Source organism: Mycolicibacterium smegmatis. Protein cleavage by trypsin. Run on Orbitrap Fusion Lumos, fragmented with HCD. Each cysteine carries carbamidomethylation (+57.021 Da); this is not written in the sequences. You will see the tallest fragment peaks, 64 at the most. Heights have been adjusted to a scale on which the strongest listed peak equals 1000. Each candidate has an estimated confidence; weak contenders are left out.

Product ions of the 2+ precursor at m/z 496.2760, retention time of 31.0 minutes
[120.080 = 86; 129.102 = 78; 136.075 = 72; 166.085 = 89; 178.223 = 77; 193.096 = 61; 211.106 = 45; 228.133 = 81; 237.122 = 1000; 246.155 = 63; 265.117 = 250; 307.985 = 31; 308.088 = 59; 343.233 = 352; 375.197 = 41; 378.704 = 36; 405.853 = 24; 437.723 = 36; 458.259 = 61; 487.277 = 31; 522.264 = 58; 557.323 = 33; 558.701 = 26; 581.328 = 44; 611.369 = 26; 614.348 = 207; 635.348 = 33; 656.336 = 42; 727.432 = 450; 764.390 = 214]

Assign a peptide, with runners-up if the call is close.
TYLGVDPVK (secure)

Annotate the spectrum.
  129.102 y_1-H2O
  136.075 imm Y
  237.122 a_2
  265.117 b_2
  343.233 y_3
  458.259 y_4
  557.323 y_5
  614.348 y_6
  727.432 y_7
Likely co-fragmented peptide: VQELFEAR/2 at m/z 496.26, with b_2 228.133, y_2 246.155, y_3 375.197, y_4 522.264, y_5 635.348, y_6 764.390